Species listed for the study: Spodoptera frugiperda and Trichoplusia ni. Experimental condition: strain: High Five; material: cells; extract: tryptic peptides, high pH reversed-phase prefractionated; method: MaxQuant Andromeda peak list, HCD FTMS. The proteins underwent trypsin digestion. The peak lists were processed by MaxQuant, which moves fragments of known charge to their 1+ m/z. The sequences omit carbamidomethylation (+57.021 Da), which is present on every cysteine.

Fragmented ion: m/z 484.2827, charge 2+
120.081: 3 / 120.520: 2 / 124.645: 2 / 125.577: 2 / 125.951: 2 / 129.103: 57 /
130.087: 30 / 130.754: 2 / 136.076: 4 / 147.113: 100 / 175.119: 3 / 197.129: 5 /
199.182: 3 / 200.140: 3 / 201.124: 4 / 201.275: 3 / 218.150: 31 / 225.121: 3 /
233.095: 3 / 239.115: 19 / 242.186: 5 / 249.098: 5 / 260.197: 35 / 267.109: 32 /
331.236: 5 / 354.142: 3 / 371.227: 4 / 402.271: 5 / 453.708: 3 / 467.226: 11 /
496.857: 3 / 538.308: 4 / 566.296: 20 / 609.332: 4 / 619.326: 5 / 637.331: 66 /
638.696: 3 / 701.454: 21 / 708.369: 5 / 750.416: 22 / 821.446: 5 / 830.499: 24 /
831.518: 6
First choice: HESLVALAK
Estimated confidence: 99%
Precursor mass error: +1.0 ppm
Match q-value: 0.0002
Organism: Trichoplusia ni
Order not fixed by the main ion series: none
Labelled peaks: {"129.103": "y1-H2O", "130.087": "y1-NH3", "147.113": "y1", "200.140": "y2-H2O", "201.124": "y2-NH3", "218.150": "y2", "239.115": "a2", "249.098": "b2-H2O", "267.109": "b2", "331.236": "y3", "354.142": "b3", "371.227": "internal SLVA", "402.271": "y4", "467.226": "b4", "566.296": "b5", "619.326": "b6-H2O", "637.331": "b6", "701.454": "y7", "750.416": "b7", "821.446": "b8", "830.499": "y8"}